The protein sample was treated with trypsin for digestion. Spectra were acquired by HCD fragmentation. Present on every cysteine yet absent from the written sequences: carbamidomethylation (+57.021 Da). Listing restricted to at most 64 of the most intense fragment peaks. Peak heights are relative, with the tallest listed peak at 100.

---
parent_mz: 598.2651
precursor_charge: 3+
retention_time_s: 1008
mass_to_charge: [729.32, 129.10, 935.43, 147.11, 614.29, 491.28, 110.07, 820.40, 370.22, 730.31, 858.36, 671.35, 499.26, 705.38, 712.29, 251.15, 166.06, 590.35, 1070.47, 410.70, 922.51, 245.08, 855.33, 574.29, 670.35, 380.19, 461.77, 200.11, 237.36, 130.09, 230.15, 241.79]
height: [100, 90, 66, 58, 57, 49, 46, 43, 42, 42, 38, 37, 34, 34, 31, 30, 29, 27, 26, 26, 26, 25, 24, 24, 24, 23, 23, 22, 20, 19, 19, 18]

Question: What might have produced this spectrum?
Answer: [+43.0058]-RVAEDDEDDDVDTKK
Confidence in the match: 85%
Next best: anything else (confidence 15%)

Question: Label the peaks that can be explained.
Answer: 129.10 is y1-H2O | 130.09 is y1-NH3 | 147.11 is y1 | 200.11 is b1 | 230.15 is int(TK) | 245.08 is int(ED) | 370.22 is b3 | 410.70 is y7++ | 491.28 is y4 | 499.26 is b4 | 590.35 is y5 | 614.29 is b5 | 705.38 is y6 | 712.29 is y12++ | 729.32 is b6 | 820.40 is y7 | 858.36 is b7 | 935.43 is y8

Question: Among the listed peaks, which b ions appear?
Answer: b1, b3, b4, b5, b6 and b7.

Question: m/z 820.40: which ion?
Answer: m/z 820.40 is due to y7, that is, the last 7 residues (DDVDTKK), charge 1+.

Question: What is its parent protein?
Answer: Prothymosin alpha (Ptma, P26350, Mus musculus), residues 90 to 104 (not unique: other genes encoding it, 1).